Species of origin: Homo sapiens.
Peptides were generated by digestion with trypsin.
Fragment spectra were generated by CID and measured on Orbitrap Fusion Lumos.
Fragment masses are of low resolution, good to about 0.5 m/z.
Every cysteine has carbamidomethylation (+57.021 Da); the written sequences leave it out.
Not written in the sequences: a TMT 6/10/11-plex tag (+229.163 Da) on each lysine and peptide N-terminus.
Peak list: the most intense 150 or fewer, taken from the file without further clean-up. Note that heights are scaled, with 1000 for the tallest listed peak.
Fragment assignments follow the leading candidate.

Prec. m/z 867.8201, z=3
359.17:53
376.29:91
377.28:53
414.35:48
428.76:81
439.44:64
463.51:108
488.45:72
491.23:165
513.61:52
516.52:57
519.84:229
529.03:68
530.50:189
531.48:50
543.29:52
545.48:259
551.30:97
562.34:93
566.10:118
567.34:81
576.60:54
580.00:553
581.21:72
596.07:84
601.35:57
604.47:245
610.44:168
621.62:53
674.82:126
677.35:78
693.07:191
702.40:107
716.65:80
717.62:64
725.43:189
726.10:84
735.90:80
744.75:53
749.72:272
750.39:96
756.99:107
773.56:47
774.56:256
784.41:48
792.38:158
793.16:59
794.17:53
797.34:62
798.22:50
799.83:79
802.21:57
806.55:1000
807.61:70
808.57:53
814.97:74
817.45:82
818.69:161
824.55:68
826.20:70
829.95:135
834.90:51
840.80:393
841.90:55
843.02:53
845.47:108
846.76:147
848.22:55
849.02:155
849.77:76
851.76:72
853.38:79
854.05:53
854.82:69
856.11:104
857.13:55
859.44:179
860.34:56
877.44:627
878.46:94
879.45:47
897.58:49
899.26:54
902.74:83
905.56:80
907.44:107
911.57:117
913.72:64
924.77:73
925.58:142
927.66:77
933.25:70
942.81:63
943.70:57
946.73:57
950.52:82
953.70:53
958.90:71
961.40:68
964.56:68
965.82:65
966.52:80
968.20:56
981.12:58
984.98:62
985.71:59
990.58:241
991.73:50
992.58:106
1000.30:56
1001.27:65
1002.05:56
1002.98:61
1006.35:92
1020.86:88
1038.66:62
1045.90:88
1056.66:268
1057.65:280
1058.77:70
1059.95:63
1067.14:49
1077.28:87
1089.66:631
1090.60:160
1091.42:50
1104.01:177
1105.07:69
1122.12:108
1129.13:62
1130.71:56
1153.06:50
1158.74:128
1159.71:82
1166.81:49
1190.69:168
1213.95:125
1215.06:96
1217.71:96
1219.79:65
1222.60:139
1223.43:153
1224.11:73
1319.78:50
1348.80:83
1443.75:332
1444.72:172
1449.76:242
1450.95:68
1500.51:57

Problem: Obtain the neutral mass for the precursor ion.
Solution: First m/z − 1.00728, then × 3: 2600.438 Da.

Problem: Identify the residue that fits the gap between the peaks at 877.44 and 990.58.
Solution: Observed difference: 113.14. Matching residue: leucine or isoleucine (L/I). Residue mass: 113.08.

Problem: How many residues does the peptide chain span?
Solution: Number of residues: 18.

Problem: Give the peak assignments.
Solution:
562.34,y4
877.44,y7 +PFA
990.58,y8 +L
1217.71,y10 +NL
1443.75,y12 +PE
950.52,y14++ +KV
1057.65,y16++ +IT
1122.12,y17++ +E
359.17,b1 +E
601.35,b3 +EI
702.40,b4 +T
530.50,b5++ +K
1158.74,b6 +V
580.00,b6++
693.07,b8++ +PE
750.39,b9++ +N
806.55,b10++ +L
911.57,b12++ +LP
1020.86,b14++ +FA
859.44,y7-H2O
902.74,b12-H2O++
860.34,y7-H2O isotope
878.46,y7 isotope
991.73,y8 isotope
1159.71,b6 isotope
1444.72,y12 isotope

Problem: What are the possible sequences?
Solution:
1. EEITKVPENLLPFAVQCR: 0.99

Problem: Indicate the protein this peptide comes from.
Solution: Ubiquitin conjugation factor E4 A (UBE4A, Q14139), residues 186 to 203.

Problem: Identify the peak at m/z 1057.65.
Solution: Peak m/z 1057.65 -> y16++: the last 16 residues (ITKVPENLLPFAVQCR), charge 2+.

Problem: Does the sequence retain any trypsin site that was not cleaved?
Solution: The sequence shows 1: after K5.